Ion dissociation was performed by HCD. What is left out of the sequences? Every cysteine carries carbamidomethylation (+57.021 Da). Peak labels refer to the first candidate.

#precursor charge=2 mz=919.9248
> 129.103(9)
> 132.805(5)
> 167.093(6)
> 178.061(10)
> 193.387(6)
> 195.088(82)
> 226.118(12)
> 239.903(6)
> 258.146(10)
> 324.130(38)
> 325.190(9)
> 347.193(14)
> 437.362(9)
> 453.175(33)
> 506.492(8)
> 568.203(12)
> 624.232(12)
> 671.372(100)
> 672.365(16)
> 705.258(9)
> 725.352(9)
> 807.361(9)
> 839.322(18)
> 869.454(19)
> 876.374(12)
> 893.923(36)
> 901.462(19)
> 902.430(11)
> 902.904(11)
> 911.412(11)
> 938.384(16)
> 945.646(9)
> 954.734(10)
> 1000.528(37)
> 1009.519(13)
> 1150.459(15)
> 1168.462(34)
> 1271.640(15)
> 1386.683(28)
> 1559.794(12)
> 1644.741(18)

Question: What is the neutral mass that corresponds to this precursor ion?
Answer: 1837.835 Da = 2 × (m/z − 1.00728).

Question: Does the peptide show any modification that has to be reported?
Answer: Yes. The peptide carries the following: deamidation on N5.

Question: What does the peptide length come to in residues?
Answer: 17 residues.

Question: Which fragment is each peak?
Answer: 347.193 [y3 +AEK] | 671.372 [y6 +PQV] | 901.462 [y8 +TE] | 1000.528 [y9 +V] | 1271.640 [y12 +GDV] | 1386.683 [y13 +N[+0.9840]] | 1644.741 [y15 +EE] | 195.088 [b2 +GH] | 324.130 [b3 +E] | 453.175 [b4 +E] | 568.203 [b5 +N[+0.9840]] | 839.322 [b8 +GDV] | 938.384 [b9 +V] | 1168.462 [b11 +TE] | 129.103 [y1-18] | 258.146 [y2-18] | 1150.459 [b11-18] | 167.093 [a2] | 911.412 [prec-17^2+] | 226.118 [internal-PQ] | 325.190 [internal-PQV]

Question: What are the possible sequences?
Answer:
- GHEEN[+0.9840]GDVVTEPQVAEK | almost certain, 99%

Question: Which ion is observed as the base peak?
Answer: The ion observed at m/z 671.372 is y6. It represents the last 6 residues (PQVAEK), charge 1+.

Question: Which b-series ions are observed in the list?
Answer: b2, b3, b4, b5, b8, b9 and b11.

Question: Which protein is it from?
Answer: ATP-binding cassette sub-family F member 2 (ABCF2, Q9UG63), residues 26 to 42.